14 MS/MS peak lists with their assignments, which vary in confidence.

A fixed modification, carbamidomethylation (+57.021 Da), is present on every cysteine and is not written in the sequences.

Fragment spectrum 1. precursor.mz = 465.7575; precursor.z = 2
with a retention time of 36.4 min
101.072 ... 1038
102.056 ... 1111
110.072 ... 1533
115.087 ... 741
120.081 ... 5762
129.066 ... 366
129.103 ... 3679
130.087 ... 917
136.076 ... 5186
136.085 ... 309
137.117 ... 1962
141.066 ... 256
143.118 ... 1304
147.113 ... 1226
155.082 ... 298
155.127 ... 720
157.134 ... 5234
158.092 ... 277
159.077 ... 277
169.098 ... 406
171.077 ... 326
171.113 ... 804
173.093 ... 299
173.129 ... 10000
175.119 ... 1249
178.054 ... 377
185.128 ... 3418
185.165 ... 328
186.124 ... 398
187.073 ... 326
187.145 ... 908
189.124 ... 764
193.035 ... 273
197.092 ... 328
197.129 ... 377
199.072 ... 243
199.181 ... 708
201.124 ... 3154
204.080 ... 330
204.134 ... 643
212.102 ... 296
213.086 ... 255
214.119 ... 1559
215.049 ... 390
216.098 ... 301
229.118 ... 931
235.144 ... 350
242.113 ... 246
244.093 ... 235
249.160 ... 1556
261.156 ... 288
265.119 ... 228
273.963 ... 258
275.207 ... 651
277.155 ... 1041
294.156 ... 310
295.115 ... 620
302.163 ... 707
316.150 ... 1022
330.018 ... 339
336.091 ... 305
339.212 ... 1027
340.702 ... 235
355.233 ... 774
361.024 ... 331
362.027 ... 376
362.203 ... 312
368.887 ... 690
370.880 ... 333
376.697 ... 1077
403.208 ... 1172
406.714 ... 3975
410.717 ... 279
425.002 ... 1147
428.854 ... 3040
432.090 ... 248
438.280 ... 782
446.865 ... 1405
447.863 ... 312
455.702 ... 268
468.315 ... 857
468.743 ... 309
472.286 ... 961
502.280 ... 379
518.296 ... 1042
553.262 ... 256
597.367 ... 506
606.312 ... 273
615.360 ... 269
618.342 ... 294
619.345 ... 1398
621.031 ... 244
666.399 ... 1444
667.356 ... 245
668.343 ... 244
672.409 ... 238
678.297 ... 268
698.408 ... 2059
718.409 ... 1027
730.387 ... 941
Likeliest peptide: SLDLVTM[Oxidation]K[Label:13C(6)15N(2)]
Estimated probability: 75%
Lower-ranked matches: something else (25%)
Fragment annotation: {"y(1)": 155.127, "y(2)": 302.163, "y(3)": 403.208, "y(4)": 502.280, "y(5)": 615.360, "y(6)": 730.387, "b(2)": 201.124, "b(3)": 316.150, "y(1)-H2O": 137.117, "y(3)-CH4SO": 339.212, "y(4)-CH4SO": 438.280, "a(2)": 173.129}

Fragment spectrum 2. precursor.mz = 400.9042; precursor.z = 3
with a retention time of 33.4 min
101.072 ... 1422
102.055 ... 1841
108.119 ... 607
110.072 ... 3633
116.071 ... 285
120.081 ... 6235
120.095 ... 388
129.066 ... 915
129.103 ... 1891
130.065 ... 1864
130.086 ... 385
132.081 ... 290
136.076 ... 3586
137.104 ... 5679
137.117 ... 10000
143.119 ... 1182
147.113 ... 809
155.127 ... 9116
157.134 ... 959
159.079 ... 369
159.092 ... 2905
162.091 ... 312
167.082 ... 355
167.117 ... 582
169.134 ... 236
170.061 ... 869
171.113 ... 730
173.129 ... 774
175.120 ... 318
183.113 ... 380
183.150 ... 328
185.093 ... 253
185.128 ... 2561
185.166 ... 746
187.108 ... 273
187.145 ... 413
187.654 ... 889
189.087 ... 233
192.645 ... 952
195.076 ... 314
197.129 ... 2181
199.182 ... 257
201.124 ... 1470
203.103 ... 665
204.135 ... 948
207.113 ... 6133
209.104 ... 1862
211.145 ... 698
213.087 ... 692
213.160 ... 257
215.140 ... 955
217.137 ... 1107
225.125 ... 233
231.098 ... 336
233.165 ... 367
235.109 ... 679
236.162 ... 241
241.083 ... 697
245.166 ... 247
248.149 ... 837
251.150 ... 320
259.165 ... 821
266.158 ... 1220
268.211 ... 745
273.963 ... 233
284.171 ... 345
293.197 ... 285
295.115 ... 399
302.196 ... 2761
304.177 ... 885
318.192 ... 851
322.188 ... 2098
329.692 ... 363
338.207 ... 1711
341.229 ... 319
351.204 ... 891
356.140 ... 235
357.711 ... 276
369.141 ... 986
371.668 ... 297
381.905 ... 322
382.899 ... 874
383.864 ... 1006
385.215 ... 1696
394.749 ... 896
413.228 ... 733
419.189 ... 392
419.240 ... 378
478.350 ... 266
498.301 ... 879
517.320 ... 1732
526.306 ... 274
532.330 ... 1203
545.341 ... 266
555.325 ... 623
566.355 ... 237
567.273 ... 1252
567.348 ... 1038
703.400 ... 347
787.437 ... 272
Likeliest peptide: R[Label:13C(6)15N(4)]K[Label:13C(6)15N(2)]VDWLTEK[Label:13C(6)15N(2)]
Estimated probability: 99%
Fragment annotation: {"y(1)": 155.127, "y(2)": 284.171, "y(3)": 385.215, "y(4)": 498.301, "b(4)": 517.320, "b(4)²⁺": 259.165, "b(5)": 703.400, "y(1)-H2O": 137.117, "y(2)-H2O": 266.158, "b(3)-H2O²⁺": 192.645, "immonium E": 102.055, "immonium W": 159.092}

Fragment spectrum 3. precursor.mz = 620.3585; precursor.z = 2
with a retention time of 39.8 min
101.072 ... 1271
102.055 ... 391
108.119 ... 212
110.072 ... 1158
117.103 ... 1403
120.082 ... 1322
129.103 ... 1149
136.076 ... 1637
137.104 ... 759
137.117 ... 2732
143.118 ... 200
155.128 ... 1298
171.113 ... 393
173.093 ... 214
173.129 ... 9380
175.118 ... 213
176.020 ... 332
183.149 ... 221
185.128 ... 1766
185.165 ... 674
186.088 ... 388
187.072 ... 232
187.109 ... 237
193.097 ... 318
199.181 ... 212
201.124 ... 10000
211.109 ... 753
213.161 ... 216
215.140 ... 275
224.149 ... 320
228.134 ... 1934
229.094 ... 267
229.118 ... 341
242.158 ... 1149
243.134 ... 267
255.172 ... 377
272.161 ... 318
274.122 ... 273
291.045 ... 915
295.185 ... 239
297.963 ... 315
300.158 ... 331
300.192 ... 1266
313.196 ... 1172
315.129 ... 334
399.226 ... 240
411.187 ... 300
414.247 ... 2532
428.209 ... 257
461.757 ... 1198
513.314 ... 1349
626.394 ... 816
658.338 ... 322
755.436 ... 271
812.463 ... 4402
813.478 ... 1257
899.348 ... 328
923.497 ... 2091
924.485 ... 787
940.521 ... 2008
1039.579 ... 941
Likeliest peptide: SLVQGELVTASK[Label:13C(6)15N(2)]
Estimated probability: 99%
Fragment annotation: {"y(1)": 155.128, "y(2)": 242.158, "y(3)": 313.196, "y(4)": 414.247, "y(5)": 513.314, "y(6)": 626.394, "y(7)": 755.436, "y(8)": 812.463, "y(9)": 940.521, "y(10)": 1039.579, "b(2)": 201.124, "b(3)": 300.192, "y(1)-H2O": 137.117, "y(2)-H2O": 224.149, "y(3)-H2O": 295.185, "y(9)-NH3": 923.497, "y(9)-H2O²⁺": 461.757, "a(2)": 173.129, "internal TA": 173.093, "internal LV-CO": 185.165, "internal QG": 186.088, "internal GE": 187.072, "internal LV": 213.161, "internal EL-CO": 215.140, "internal VQ": 228.134, "internal EL": 243.134, "internal VTA": 272.161, "internal GEL": 300.158, "internal QGE": 315.129, "internal GELV": 399.226, "immonium Q": 101.072, "immonium E": 102.055}

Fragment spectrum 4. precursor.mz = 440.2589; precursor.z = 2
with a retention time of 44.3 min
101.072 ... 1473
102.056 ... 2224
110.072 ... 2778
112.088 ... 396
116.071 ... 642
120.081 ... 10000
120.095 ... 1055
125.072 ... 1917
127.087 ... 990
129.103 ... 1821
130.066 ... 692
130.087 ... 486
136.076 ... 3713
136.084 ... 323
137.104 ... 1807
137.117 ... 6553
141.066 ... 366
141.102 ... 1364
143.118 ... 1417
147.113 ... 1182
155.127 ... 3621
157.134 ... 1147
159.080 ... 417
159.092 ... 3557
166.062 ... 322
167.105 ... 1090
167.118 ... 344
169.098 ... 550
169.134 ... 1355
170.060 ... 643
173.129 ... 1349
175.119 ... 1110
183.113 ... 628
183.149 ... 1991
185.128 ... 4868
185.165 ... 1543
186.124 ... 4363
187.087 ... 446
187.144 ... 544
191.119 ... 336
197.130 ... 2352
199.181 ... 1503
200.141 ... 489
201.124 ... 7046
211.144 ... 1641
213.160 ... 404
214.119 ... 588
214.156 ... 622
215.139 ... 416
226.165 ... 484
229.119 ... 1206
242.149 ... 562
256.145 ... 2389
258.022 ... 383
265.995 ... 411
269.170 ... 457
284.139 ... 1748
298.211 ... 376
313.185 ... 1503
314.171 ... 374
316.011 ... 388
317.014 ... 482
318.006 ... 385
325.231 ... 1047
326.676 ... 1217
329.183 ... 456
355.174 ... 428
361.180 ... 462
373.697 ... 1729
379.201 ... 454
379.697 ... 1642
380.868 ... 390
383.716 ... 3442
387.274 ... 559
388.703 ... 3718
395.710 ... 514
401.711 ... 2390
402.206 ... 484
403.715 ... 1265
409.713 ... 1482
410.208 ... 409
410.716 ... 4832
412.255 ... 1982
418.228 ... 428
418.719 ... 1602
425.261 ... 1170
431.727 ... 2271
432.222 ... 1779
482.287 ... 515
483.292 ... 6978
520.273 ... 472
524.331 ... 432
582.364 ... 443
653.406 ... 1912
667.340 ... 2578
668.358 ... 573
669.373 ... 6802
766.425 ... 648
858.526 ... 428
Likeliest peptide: LPWAVAGR[Label:13C(6)15N(4)]
Estimated probability: 99%
Fragment annotation: {"y(1)": 185.128, "y(2)": 242.149, "y(3)": 313.185, "y(4)": 412.255, "y(5)": 483.292, "y(6)": 669.373, "y(7)": 766.425, "y(7)²⁺": 383.716, "b(2)": 211.144, "y(1)-H2O": 167.118, "y(6)-NH3²⁺": 326.676, "a(2)": 183.149, "immonium W": 159.092}

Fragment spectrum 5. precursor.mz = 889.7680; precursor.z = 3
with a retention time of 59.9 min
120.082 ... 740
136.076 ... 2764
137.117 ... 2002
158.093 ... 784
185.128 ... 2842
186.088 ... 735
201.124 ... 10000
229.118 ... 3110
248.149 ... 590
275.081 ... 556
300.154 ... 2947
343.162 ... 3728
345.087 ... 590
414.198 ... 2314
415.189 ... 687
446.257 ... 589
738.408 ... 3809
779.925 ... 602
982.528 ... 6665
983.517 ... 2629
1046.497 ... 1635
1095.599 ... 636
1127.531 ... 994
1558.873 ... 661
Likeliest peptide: DINAYNCEEPTEK[Label:13C(6)15N(2)]LPFPIIDDR[Label:13C(6)15N(4)]
Estimated probability: 90%
Fragment annotation: {"y(1)": 185.128, "y(2)": 300.154, "y(3)": 415.189, "y(6)": 738.408, "y(8)": 982.528, "y(9)": 1095.599, "y(13)": 1558.873, "y(13)²⁺": 779.925, "y(18)²⁺": 1127.531, "b(2)": 229.118, "b(3)": 343.162, "b(4)": 414.198, "a(2)": 201.124, "internal NA-CO": 158.093, "internal NA": 186.088, "internal NC": 275.081, "immonium F": 120.082, "immonium Y": 136.076}

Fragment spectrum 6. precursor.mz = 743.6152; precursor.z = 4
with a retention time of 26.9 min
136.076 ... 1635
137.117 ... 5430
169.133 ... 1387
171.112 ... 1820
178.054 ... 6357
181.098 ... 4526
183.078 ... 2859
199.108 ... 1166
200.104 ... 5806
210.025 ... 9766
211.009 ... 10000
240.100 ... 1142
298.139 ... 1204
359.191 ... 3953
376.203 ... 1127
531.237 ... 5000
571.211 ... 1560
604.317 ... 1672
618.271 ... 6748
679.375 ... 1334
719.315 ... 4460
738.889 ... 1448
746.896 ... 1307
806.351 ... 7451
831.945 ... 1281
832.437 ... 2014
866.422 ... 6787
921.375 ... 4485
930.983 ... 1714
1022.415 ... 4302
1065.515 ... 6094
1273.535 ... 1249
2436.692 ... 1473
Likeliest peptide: QEK[Label:13C(6)15N(2)]PAEK[Label:13C(6)15N(2)]PAETPVATSPTATDSTSGDSSR[Label:13C(6)15N(4)]
Estimated probability: 90%
Fragment annotation: {"y(3)": 359.191, "y(5)": 531.237, "y(6)": 618.271, "y(7)": 719.315, "y(8)": 806.351, "y(9)": 921.375, "y(10)": 1022.415, "b(14)²⁺": 746.896, "y(13)-H2O": 1273.535, "b(2)-H2O": 240.100, "b(3)-H2O": 376.203, "b(11)-H2O²⁺": 604.317, "b(16)-H2O²⁺": 831.945, "b(16)-NH3²⁺": 832.437, "b(18)-H2O²⁺": 930.983, "internal VA": 171.112, "internal TP-H2O": 181.098, "internal TP": 199.108, "internal PAE": 298.139}

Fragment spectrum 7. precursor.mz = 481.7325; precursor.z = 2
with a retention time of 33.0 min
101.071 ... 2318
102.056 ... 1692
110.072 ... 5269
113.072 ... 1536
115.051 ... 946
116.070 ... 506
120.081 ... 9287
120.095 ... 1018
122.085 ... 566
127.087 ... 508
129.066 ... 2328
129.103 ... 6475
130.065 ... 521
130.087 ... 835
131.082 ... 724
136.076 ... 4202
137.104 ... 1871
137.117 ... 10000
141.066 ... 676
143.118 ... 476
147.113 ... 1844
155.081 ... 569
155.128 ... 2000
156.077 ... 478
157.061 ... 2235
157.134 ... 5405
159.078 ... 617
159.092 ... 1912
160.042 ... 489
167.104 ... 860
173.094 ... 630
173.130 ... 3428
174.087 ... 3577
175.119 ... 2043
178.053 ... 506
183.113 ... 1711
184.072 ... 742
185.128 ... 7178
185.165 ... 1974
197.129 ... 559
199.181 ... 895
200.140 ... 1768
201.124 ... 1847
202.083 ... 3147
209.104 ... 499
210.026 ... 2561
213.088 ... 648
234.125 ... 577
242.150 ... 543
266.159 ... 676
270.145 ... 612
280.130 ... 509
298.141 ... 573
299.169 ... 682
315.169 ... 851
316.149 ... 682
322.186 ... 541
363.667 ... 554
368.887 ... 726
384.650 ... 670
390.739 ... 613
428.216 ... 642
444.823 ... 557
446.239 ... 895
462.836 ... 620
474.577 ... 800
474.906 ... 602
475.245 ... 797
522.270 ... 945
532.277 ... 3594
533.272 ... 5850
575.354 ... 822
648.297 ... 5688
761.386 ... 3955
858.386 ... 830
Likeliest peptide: NSLDSFGGR[Label:13C(6)15N(4)]
Estimated probability: 99%
Fragment annotation: {"y(1)": 185.128, "y(2)": 242.150, "y(3)": 299.169, "y(4)": 446.239, "y(5)": 533.272, "y(6)": 648.297, "y(7)": 761.386, "b(2)": 202.083, "b(3)": 315.169, "b(2)-H2O": 184.072, "b(3)-NH3": 298.141, "a(2)": 174.087, "internal SLD": 316.149, "immonium F": 120.081}

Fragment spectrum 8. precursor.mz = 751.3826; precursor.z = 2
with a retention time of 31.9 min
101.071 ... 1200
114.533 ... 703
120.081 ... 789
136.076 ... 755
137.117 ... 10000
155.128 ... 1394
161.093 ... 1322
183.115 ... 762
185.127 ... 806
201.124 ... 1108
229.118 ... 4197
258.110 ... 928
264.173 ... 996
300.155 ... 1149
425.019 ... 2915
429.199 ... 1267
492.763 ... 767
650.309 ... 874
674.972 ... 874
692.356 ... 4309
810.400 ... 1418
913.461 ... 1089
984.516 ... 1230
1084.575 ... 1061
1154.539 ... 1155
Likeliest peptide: LDAEPR[Label:13C(6)15N(4)]PPPTQEAA
Estimated probability: 90%
Fragment annotation: {"y(2)": 161.093, "y(8)": 810.400, "b(2)": 229.118, "b(3)": 300.155, "b(4)": 429.199, "b(6)": 692.356, "b(10)": 1084.575, "a(2)": 201.124, "immonium Q": 101.071}

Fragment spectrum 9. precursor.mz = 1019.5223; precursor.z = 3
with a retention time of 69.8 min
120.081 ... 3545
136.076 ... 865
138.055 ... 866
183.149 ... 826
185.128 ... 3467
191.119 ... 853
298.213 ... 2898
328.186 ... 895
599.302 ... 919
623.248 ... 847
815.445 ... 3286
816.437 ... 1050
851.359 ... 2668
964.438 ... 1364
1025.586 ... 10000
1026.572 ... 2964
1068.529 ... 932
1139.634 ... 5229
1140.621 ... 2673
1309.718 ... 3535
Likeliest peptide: AFADAM[Oxidation]EVIPSTLAENAGLNPISTVTELR[Label:13C(6)15N(4)]
Estimated probability: 90%
Fragment annotation: {"y(1)": 185.128, "y(2)": 298.213, "y(7)": 815.445, "y(9)": 1025.586, "y(10)": 1139.634, "y(12)": 1309.718, "b(6)": 623.248, "b(8)": 851.359, "b(9)": 964.438, "a(2)": 191.119, "internal PSTLAE": 599.302, "immonium F": 120.081}

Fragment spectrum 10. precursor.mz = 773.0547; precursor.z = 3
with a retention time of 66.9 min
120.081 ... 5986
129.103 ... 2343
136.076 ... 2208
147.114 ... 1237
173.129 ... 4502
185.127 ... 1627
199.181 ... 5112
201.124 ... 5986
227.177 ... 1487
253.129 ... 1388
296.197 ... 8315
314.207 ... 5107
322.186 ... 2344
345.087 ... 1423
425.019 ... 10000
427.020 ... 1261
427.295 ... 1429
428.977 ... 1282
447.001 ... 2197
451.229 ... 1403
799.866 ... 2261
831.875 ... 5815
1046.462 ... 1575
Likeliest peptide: ISLLLDPGSFVESDM[Oxidation]FVEHR[Label:13C(6)15N(4)]
Estimated probability: 90%
Fragment annotation: {"y(1)": 185.127, "y(2)": 322.186, "y(3)": 451.229, "y(8)": 1046.462, "y(14)²⁺": 831.875, "b(2)": 201.124, "b(3)": 314.207, "b(4)": 427.295, "b(3)-H2O": 296.197, "a(2)": 173.129, "internal LL-CO": 199.181, "internal LL": 227.177, "immonium F": 120.081}

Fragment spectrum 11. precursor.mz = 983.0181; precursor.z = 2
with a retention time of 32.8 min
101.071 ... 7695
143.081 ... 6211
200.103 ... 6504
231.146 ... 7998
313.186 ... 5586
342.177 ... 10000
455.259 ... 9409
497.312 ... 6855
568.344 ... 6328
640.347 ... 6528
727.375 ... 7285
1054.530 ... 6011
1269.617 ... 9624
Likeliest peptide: AAAQLLQSQAQQSGAQQTK[Label:13C(6)15N(2)]
Estimated probability: 90%
Fragment annotation: {"y(6)": 640.347, "y(7)": 727.375, "y(10)": 1054.530, "y(12)": 1269.617, "b(2)": 143.081, "b(4)": 342.177, "b(5)": 455.259, "b(6)": 568.344, "internal AQ": 200.103, "internal AQL": 313.186, "immonium Q": 101.071}

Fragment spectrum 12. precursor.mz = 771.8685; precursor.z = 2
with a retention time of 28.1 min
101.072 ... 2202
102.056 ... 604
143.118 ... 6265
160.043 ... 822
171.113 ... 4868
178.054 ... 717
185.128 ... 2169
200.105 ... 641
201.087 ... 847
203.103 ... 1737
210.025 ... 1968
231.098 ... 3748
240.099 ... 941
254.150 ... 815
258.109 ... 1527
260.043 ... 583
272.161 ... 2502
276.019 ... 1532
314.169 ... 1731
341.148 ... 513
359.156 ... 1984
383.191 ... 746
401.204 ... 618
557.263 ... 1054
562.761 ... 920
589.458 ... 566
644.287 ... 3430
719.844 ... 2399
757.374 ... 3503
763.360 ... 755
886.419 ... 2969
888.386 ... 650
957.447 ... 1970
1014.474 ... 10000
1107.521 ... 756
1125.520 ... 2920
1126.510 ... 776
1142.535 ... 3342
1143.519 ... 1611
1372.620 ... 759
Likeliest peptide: AVTEQGAELSNEER[Label:13C(6)15N(4)]
Estimated probability: 99%
Fragment annotation: {"y(1)": 185.128, "y(2)": 314.169, "y(4)": 557.263, "y(5)": 644.287, "y(6)": 757.374, "y(7)": 886.419, "y(8)": 957.447, "y(9)": 1014.474, "y(10)": 1142.535, "y(12)": 1372.620, "b(2)": 171.113, "b(3)": 272.161, "b(4)": 401.204, "y(10)-H2O²⁺": 562.761, "b(3)-H2O": 254.150, "b(4)-H2O": 383.191, "a(2)": 143.118, "prec-NH3²⁺": 763.360, "internal AE": 201.087, "internal TE-CO": 203.103, "internal TE": 231.098, "internal EQ-H2O": 240.099, "internal EQ": 258.109, "internal TEQ-H2O": 341.148, "internal TEQ": 359.156, "immonium Q": 101.072, "immonium E": 102.056}

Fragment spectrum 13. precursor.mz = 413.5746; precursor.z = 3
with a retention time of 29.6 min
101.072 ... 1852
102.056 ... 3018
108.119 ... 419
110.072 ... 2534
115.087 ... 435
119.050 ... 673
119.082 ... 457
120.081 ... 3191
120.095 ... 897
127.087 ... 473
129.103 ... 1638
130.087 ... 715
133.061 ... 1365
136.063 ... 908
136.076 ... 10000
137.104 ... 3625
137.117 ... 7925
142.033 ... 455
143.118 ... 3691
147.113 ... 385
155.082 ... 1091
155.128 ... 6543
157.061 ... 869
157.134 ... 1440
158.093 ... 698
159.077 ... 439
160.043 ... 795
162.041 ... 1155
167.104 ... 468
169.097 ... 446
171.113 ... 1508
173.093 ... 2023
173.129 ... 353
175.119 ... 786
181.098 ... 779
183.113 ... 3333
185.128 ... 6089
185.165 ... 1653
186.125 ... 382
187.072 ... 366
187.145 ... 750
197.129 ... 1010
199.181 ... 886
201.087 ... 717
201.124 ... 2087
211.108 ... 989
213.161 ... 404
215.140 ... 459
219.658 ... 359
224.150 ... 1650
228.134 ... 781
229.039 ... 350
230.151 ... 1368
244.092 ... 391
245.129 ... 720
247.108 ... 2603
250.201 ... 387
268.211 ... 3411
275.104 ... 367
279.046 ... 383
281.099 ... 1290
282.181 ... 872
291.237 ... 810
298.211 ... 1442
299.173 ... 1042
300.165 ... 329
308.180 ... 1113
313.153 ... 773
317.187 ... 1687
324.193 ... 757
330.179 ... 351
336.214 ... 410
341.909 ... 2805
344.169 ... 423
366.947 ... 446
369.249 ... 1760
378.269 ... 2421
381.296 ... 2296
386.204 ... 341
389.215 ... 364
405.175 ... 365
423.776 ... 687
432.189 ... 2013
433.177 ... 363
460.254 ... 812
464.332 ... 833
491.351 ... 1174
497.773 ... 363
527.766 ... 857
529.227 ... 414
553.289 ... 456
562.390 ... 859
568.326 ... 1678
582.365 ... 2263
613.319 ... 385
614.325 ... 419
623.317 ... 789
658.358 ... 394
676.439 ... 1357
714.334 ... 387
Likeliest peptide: QYTGINAISK[Label:13C(6)15N(2)]K[Label:13C(6)15N(2)]
Estimated probability: 99%
Fragment annotation: {"y(1)": 155.128, "y(2)": 291.237, "y(3)": 378.269, "y(4)": 491.351, "y(5)": 562.390, "y(6)": 676.439, "y(8)²⁺": 423.776, "y(1)-H2O": 137.117, "b(2)-NH3": 275.104, "b(4)-H2O": 432.189, "b(4)-NH3": 433.177, "a(1)": 101.072, "internal INA": 299.173, "internal TGIN": 386.204, "immonium Y": 136.076}

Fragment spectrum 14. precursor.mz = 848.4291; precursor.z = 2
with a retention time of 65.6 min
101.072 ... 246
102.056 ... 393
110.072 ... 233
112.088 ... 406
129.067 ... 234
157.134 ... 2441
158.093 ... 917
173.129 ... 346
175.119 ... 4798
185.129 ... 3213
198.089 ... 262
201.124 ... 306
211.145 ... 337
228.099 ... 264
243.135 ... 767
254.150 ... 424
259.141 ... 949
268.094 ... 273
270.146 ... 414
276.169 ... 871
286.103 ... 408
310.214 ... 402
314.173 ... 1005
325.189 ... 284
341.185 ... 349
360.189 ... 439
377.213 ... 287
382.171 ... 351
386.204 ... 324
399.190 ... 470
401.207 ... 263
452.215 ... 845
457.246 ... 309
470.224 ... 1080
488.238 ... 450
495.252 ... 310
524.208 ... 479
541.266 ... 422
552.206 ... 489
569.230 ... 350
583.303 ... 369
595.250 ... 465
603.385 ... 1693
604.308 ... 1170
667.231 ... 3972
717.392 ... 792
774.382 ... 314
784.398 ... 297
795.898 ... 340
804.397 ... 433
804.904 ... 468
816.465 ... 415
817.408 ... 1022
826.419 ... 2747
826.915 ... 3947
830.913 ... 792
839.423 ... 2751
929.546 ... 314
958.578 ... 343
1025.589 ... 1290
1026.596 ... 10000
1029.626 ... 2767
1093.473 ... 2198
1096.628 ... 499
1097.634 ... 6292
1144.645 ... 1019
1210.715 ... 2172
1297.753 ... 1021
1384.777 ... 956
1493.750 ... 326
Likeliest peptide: GAGTNEDALIEILTTR with a sodium ion in place of a proton (+21.982 Da); the site is not settled
Estimated probability: 90%
Fragment annotation: {"y(1)": 175.119, "y(2)": 276.169, "y(3)": 377.213, "y(5)": 603.385, "y(8)": 958.578, "y(9)": 1029.626, "y(10)": 1144.645, "y(14)²⁺": 784.398, "b(2)": 129.067, "b(6)": 552.206, "b(7)": 667.231, "b(11)": 1093.473, "y(2)-NH3": 259.141, "y(3)-NH3": 360.189, "y(13)-NH3": 1493.750, "a(2)": 101.072, "a(3)": 158.093, "a(6)": 524.208, "prec-H2O²⁺": 839.423, "immonium E": 102.056, "immonium R-NH3": 112.088}

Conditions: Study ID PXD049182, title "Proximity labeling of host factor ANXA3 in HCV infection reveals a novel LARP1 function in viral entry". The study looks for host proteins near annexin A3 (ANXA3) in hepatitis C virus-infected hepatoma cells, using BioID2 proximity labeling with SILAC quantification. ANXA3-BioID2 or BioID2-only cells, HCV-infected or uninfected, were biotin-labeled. Sample details: organism: Homo sapiens; hepatitis C virus; strain: Huh7.5; material: cell lysate streptavidin pull-down; extract: biotinylated proteins, streptavidin enrichment, in-gel trypsin digest. The sample was digested using trypsin. Acquired on Q Exactive with HCD.